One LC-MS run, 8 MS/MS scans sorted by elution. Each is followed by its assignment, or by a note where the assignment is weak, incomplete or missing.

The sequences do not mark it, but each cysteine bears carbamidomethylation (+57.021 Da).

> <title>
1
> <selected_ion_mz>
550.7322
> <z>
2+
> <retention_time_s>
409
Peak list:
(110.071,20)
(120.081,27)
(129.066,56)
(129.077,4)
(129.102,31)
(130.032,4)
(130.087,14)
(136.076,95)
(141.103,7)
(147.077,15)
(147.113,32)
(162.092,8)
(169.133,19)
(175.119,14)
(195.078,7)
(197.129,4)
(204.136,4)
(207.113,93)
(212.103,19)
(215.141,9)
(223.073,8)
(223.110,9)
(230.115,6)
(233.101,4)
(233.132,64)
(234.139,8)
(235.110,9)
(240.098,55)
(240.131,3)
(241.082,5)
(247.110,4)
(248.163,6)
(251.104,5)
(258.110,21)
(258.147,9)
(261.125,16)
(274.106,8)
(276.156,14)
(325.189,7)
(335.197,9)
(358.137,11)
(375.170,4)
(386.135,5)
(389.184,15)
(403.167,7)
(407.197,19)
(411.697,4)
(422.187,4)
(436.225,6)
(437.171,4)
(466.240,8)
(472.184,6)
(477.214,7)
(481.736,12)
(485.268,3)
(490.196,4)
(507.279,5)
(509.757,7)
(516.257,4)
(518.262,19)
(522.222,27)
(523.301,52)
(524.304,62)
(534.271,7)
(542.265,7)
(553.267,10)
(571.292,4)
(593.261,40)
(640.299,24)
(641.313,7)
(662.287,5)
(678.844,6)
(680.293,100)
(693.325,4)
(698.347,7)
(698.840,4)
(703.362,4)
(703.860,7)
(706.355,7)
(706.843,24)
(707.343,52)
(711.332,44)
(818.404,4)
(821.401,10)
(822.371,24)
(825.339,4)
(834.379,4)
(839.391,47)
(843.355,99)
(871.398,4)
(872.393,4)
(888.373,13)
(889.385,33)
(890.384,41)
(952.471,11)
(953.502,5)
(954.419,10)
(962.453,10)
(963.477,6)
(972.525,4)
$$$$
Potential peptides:
  EQYSADMEK [0.99]
Calculated monoisotopic mass: 1099.4492 Da | Precursor error: +0.6 ppm
Ions assigned: y1-H2O 129.102, y1-NH3 130.087, Y immonium 136.076, y1 147.113, a2 230.115, b2-H2O 240.098, b2-NH3 241.082, b2 258.110, y2-H2O 258.147, int SAD 274.106, y2 276.156, y3-H2O 389.184, y3 407.197, b4-H2O 490.196, y4 522.222, y5 593.261, y6-H2O 662.287, y6 680.293, y7-H2O 825.339, y7 843.355
Likely co-fragmented peptide: M(ox)LQASSMSTK, 2+, precursor 550.26. Ions: y2 248.163, b2 261.125, y5 553.267, y6 640.299, y7 711.332, y8 839.391

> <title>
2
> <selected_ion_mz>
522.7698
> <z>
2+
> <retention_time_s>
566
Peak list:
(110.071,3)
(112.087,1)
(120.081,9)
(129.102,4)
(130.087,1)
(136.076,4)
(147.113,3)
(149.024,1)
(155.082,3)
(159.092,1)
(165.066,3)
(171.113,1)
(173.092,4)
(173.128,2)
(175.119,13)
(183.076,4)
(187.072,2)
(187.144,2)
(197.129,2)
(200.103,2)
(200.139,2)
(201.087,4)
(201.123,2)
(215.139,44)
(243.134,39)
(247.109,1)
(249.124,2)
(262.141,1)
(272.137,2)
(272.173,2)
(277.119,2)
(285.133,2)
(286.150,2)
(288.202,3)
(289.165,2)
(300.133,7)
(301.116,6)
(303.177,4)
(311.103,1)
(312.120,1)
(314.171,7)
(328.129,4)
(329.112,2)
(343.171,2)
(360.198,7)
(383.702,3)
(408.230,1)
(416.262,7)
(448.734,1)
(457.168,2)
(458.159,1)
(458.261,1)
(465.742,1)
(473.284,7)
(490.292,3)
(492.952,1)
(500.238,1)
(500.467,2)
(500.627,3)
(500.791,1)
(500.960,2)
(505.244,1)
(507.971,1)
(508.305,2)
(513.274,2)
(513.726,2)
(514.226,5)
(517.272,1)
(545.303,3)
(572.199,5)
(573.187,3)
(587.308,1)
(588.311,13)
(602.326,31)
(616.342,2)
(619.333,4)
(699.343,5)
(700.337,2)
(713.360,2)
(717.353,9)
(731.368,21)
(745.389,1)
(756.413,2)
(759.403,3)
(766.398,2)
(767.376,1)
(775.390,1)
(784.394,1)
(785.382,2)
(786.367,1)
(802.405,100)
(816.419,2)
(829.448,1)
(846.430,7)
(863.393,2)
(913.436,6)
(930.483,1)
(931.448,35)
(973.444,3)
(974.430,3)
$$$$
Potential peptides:
  IEAEGELQR [0.99]
Calculated monoisotopic mass: 1043.5247 Da | Precursor error: +0.3 ppm
Ions assigned: R-NH3 immonium 112.087, int EA-CO 173.092, y1 175.119, int EA-H2O 183.076, int EG 187.072, int EA 201.087, a2 215.139, b2 243.134, y2-NH3 286.150, y2 303.177, b3 314.171, y3 416.262, b5 500.238, y4 545.303, y5 602.326, y6-H2O 713.360, y6 731.368, y7-H2O 784.394, y7-NH3 785.382, y7 802.405, y8-H2O 913.436, y8 931.448

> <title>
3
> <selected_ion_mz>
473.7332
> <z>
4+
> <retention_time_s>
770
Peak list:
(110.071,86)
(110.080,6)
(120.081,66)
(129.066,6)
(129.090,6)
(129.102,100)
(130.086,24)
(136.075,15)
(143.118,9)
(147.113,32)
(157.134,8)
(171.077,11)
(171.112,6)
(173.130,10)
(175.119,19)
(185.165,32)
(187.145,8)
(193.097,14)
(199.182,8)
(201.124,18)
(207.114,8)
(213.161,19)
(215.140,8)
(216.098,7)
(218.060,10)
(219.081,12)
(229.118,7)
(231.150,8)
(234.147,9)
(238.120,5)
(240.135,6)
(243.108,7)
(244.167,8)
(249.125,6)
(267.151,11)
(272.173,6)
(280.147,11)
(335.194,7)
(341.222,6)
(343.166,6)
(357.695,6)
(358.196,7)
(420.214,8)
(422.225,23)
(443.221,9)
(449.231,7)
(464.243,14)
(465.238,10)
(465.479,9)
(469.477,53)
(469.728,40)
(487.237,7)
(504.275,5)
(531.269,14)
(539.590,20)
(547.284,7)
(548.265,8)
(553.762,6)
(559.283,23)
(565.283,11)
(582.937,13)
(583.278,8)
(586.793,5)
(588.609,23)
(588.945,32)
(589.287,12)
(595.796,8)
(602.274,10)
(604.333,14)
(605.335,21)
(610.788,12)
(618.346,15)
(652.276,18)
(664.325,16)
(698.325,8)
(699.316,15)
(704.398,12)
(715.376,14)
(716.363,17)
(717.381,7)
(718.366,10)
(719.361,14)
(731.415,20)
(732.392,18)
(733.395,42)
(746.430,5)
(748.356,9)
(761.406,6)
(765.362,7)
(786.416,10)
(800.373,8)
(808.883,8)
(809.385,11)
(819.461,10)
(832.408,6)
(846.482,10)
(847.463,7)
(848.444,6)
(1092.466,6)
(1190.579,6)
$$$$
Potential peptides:
  KFSAMHEFQNLHSTSK [0.99]
Calculated monoisotopic mass: 1890.9047 Da | Precursor error: -0.5 ppm
Ions assigned: H immonium 110.071, F immonium 120.081, y1-H2O 129.102, y1-NH3 130.086, y1 147.113, y2 234.147, y5 2+ 280.147, y3 335.194, b6-NH3 2+ 343.166, y4 422.225, y11 3+ 443.221, y8-NH3 2+ 449.231, precursor-NH3 4+ 469.477, precursor-NH3 4+ iso1 469.728, y9 2+ 531.269, y14 3+ 539.590, b9 2+ 553.762, y5 559.283, b5 565.283, y10-H2O 2+ 586.793, y15 3+ 588.609, y15 3+ iso1 588.945, y10 2+ 595.796, b10-NH3 2+ 602.274, b10 2+ 610.788, y11 2+ 664.325, y13 2+ 765.362, y7 786.416, y14-NH3 2+ 800.373, y14 2+ 808.883, y14 2+ iso1 809.385, y10 1190.579
Likely co-fragmented peptide: VLQALGSEK, 2+, precursor 472.77. Ions: b2 213.161, b3 341.222, y4 420.214, y6 604.333, y7 732.392

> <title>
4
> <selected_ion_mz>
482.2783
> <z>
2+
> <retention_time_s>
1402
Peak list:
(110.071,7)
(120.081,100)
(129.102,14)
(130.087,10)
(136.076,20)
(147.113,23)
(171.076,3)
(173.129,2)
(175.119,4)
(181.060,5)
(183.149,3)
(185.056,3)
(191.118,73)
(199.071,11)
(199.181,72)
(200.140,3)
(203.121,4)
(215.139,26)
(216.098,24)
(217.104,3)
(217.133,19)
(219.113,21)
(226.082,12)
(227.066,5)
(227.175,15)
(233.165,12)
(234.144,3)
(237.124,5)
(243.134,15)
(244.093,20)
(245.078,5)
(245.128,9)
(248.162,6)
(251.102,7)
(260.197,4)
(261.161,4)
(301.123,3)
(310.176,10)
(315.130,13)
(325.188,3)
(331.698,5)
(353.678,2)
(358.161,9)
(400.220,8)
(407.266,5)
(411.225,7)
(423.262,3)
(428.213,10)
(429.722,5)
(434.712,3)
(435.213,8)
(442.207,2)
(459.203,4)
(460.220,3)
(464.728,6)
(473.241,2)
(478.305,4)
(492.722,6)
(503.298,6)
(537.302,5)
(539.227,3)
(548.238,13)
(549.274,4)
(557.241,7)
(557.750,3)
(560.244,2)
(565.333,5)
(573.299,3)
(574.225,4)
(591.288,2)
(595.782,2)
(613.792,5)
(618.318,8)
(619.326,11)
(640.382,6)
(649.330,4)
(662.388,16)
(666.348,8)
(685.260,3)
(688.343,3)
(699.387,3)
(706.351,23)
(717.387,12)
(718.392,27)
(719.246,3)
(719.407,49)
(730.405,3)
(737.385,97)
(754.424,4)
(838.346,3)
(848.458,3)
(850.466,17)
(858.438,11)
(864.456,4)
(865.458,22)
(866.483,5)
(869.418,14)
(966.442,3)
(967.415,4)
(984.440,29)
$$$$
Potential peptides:
  LIAENIYK [0.99]
Calculated monoisotopic mass: 962.5437 Da | Precursor error: -1.7 ppm
Ions assigned: y1-H2O 129.102, y1-NH3 130.087, Y immonium 136.076, y1 147.113, a2 199.181, b2 227.175, y2 310.176, int AEN 315.130, y3 423.262, int IAEN 428.213, y4 537.302, y5 666.348, y6 737.385, y7 850.466

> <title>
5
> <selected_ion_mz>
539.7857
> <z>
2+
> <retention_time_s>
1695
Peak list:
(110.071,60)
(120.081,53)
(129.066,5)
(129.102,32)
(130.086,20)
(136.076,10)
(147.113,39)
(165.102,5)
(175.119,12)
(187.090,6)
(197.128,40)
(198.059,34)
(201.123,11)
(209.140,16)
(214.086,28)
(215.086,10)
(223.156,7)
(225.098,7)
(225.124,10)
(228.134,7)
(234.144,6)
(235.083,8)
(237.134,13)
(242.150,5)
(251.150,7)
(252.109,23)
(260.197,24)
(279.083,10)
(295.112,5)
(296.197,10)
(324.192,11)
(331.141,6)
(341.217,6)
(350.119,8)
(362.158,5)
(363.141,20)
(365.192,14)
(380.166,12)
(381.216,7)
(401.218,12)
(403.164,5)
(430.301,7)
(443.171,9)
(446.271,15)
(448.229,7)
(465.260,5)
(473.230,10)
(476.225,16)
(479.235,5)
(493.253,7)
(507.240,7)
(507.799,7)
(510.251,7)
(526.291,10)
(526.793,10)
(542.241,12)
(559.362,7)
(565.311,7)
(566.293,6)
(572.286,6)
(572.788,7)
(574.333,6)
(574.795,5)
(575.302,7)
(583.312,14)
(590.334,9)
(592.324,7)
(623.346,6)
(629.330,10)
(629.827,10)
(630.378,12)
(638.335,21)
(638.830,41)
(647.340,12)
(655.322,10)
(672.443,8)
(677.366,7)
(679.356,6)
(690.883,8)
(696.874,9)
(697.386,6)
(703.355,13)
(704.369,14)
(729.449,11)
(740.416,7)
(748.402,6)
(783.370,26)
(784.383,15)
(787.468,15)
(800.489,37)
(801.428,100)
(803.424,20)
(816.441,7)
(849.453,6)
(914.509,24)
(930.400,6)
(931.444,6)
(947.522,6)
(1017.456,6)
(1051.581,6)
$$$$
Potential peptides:
  MM(ox)AVIQIEK [0.70]
  M(ox)MAVIQIEK [0.15]
Ions assigned for the leading candidate: y1-H2O 129.102, y1-NH3 130.086, y1 147.113, b2-CH4SO 215.086, b2 279.083, b3 350.119, y8-H2O 2+ 465.260, y5 630.378, y6 729.449, y7 800.489, b7 803.424, y8 947.522

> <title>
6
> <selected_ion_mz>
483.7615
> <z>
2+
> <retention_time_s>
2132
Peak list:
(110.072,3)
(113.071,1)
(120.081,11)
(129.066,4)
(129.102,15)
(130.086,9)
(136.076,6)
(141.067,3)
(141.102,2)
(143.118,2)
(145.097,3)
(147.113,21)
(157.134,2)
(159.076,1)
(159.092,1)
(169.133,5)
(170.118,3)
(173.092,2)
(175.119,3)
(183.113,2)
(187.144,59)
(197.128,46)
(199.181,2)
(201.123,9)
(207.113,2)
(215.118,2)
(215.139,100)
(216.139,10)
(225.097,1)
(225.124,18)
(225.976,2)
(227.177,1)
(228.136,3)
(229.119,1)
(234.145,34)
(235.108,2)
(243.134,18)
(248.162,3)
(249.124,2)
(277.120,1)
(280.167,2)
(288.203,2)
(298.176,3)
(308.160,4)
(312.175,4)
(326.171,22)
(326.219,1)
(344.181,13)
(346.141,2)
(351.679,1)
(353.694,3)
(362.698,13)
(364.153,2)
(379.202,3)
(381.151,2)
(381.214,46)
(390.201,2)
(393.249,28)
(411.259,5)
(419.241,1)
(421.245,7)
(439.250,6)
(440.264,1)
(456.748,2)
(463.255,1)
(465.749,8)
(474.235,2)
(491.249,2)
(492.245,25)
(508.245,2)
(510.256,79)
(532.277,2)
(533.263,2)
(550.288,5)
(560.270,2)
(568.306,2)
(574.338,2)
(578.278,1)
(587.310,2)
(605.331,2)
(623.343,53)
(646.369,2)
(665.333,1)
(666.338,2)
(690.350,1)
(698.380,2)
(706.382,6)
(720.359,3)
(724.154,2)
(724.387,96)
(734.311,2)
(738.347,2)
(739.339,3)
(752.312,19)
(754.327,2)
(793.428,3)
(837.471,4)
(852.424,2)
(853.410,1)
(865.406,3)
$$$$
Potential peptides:
  ELTLEFSK [0.99]
Calculated monoisotopic mass: 965.5070 Da | Precursor error: +1.5 ppm
Ions assigned: F immonium 120.081, y1-H2O 129.102, y1-NH3 130.086, y1 147.113, int FS-CO 207.113, a2 215.139, b2-H2O 225.124, y2 234.145, int FS 235.108, b2 243.134, int EF-CO 249.124, int EF 277.120, y5 2+ 312.175, b3-H2O 326.171, b3 344.181, int EFS-H2O 346.141, y6-H2O 2+ 353.694, y6 2+ 362.698, int EFS 364.153, y3 381.214, int LEF 390.201, y7 2+ 419.241, int TLEF 491.249, y4-H2O 492.245, y4 510.256, y5-H2O 605.331, y5 623.343, y6-H2O 706.382, y6 724.387, y7 837.471

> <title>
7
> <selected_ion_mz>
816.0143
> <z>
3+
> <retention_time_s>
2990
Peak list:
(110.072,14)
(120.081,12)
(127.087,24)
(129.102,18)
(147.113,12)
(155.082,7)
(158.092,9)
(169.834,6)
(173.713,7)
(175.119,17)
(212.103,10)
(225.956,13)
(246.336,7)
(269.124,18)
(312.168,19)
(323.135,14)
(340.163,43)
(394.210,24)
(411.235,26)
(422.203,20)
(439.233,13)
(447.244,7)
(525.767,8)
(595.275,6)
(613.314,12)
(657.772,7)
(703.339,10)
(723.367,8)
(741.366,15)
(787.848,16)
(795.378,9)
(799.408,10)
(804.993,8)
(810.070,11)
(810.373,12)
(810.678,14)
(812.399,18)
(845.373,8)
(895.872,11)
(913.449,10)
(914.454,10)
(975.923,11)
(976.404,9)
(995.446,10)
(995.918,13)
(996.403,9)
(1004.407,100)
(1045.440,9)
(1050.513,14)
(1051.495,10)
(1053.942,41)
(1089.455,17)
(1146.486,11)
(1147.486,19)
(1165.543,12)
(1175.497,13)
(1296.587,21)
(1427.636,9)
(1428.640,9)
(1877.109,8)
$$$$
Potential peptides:
  GPNAVGCTDFMMDHTAQGSFFR [0.99]
Calculated monoisotopic mass: 2445.0300 Da | Precursor error: -3.7 ppm
Ions assigned: H immonium 110.072, F immonium 120.081, a2 127.087, b2 155.082, y1-NH3 158.092, y1 175.119, int PN 212.103, b3 269.124, a4 312.168, b4-NH3 323.135, b4 340.163, a5 411.235, b5-NH3 422.203, b5 439.233, y9 2+ 525.767, y5 613.314, y6-H2O 723.367, y6 741.366, y13 2+ 787.848, y7-NH3 795.378, y7 812.399, y14 2+ 845.373, y15 2+ 895.872, y8 913.449, y8 iso1 914.454, y17 2+ 1004.407, y18-NH3 2+ 1045.440, y9 1050.513, y18 2+ 1053.942, y19 2+ 1089.455, y20 2+ 1146.486, y10 1165.543, y11 1296.587, y12 1427.636, y12 iso1 1428.640

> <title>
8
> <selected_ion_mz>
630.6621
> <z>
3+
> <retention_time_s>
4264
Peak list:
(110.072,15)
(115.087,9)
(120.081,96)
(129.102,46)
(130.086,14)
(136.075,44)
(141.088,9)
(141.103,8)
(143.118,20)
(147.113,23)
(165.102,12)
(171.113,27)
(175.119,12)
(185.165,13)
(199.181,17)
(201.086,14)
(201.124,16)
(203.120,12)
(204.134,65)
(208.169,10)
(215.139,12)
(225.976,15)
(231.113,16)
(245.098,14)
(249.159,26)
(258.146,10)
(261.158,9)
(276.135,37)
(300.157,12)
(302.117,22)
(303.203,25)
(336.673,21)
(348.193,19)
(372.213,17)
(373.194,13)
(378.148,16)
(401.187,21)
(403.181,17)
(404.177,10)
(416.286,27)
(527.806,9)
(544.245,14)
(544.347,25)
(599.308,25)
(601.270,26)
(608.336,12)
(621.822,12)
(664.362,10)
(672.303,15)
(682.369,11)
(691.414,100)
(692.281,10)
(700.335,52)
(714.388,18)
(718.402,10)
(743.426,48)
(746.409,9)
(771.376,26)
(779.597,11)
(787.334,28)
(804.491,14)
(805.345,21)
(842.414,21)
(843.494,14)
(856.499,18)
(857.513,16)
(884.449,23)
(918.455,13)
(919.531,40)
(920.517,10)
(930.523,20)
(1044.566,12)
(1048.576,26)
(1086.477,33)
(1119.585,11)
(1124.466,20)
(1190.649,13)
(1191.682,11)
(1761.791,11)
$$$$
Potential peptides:
  VAEPM(ox)GVAAEDIFQLVGK [0.99]
Calculated monoisotopic mass: 1888.9605 Da | Precursor error: +2.1 ppm
Ions assigned: F immonium 120.081, y1-H2O 129.102, y1-NH3 130.086, a2 143.118, y1 147.113, b2 171.113, int AE 201.086, y2 204.134, int PM(ox) 245.098, int IF 261.158, int FQ 276.135, b3 300.157, int PM(ox)G 302.117, y3 303.203, int PM(ox)GV 401.187, y4 416.286, b5 544.245, y5 544.347, b6 601.270, y6 691.414, b7 700.335, b8 771.376, y7 804.491, b9 842.414, y8 919.531, y9 1048.576, b11 1086.477, y10 1119.585, y11 1190.649

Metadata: The material is from Scophthalmus maximus. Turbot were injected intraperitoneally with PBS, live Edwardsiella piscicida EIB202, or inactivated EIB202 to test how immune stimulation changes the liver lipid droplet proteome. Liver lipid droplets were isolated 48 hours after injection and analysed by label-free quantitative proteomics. Experimental condition: material: liver lipid droplets; time: 48 hours post-injection; treatment: PBS injection (control). Digestion was done with trypsin. Spectra were recorded on Q Exactive HF using HCD fragmentation.